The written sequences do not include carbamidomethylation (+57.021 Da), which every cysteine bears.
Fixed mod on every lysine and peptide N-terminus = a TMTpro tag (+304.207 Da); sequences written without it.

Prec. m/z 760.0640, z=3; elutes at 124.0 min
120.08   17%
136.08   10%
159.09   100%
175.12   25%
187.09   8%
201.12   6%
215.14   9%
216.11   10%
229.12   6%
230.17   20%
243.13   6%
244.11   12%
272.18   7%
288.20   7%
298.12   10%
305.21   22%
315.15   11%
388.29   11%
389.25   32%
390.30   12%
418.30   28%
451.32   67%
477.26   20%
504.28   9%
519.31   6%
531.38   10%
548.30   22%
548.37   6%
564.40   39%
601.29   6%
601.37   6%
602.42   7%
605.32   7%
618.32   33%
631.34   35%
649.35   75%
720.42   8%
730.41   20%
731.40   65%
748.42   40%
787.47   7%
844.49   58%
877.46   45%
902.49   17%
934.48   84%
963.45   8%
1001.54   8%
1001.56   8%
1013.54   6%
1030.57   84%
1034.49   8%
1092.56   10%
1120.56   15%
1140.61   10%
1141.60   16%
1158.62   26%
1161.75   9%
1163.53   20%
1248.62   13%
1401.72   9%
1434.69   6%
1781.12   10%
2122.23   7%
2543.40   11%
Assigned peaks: 175.12 y1 +R | 288.20 y2 +L | 389.25 y3 +T | 504.28 y4 +D | 618.32 y5 +N | 731.40 y6 +I | 844.49 y7 +L | 1030.57 y8 +W | 1158.62 y9 +Q | 1401.72 y11 +GW | 477.26 b2 +GD | 548.30 b3 +A | 649.35 b4 +T | 748.42 b5 +V | 877.46 b6 +E | 934.48 b7 +G | 1120.56 b8 +W | 1248.62 b9 +Q | 1434.69 b10 +W | 601.29 y5-NH3 | 1013.54 y8-NH3 | 1140.61 y9-H2O | 1141.60 y9-NH3 | 631.34 b4-H2O | 730.41 b5-H2O | 720.42 a5 | 1092.56 a8 | 201.12 internal TV | 215.14 internal TL | 216.11 internal GW-CO | 229.12 internal VE | 244.11 internal GW | 315.15 internal WQ | 159.09 imm. W | 305.21 cleaved tag
Potential peptides: {"GDATVEGWQWLINDTLR": 0.99}
Mods: only the fixed ones
Elemental formula: C96[13C]7H157N25[15N]2O31
Calculated mass: 2277.1714 Da
Precursor mass error: -0.6 ppm
Explained intensity: 71%
Cleavages seen: 15 of 16
Protein: Tubulin-specific chaperone D (Tbcd, Q8BYA0)
Taxon: Mus musculus

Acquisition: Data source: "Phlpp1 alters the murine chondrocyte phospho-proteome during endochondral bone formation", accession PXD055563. This one is from Mus musculus. Proteolytic enzyme: trypsin. These spectra were measured on Orbitrap Fusion Lumos.